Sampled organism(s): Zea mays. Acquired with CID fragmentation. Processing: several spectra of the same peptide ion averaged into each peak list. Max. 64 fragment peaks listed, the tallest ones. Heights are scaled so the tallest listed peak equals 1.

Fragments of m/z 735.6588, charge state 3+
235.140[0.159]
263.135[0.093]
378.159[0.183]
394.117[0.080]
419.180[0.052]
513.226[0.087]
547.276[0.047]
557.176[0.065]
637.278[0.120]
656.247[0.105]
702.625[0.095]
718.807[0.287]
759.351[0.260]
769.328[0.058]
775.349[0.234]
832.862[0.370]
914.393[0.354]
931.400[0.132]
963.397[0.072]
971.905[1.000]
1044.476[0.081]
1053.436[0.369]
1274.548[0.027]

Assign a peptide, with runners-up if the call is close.
VYDYDLYNDLGDPDKEDR
Confidence in the match: very high

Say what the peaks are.
235.140: a2+, 263.135: b2+, 378.159: b3+, 394.117: internal DYD, 419.180: y3+, 547.276: y4+, 557.176: internal YDYD, 637.278: y11++, 656.247: b5+, 702.625: y17+++, 718.807: y12++, 759.351: y6+, 769.328: b6+, 775.349: y13++, 832.862: y14++, 914.393: y15++, 931.400: y8+, 963.397: y16-NH3++, 971.905: y16++, 1044.476: y9+, 1053.436: y17++, 1274.548: b10+